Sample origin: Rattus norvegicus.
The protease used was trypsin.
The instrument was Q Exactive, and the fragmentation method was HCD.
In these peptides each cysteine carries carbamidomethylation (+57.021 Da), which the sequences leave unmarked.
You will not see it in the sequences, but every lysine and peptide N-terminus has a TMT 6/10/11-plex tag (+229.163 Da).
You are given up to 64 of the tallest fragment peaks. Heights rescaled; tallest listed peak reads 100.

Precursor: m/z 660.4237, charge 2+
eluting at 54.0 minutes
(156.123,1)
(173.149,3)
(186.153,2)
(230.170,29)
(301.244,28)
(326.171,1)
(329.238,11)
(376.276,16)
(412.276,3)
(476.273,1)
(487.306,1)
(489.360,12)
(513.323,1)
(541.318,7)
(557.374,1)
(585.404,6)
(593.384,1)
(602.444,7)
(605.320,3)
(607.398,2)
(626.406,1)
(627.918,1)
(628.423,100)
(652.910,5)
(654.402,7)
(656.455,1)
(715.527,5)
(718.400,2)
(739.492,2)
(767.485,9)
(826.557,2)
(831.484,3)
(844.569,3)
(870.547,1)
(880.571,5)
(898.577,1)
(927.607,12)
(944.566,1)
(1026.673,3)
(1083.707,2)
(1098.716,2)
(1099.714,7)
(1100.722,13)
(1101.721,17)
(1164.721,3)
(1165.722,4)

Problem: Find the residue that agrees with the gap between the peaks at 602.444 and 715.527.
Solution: A difference of 113.083 is observed; it matches leucine or isoleucine (L/I), residue mass 113.084.

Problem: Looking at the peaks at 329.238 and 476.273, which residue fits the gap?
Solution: The two peaks differ by 147.035; this matches methionine (M) with oxidation, residue mass 147.035.

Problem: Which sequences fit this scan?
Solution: VM(ox)ELLLK (95%)

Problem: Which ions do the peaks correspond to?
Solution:
376.276,y1
489.360,y2
602.444,y3
715.527,y4
844.569,y5
329.238,b1
476.273,b2
605.320,b3
718.400,b4
831.484,b5
944.566,b6
826.557,y5-H2O
927.607,y6-CH4SO
487.306,y6-H2O^2+
412.276,b2-CH4SO
541.318,b3-CH4SO
654.402,b4-CH4SO
767.485,b5-CH4SO
880.571,b6-CH4SO
301.244,a1
628.423,p-CH4SO^2+
230.170,whole tag

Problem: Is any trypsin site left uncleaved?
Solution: No, none.

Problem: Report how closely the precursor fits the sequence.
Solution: theoretical_mz=660.4223; error=+2.2 ppm.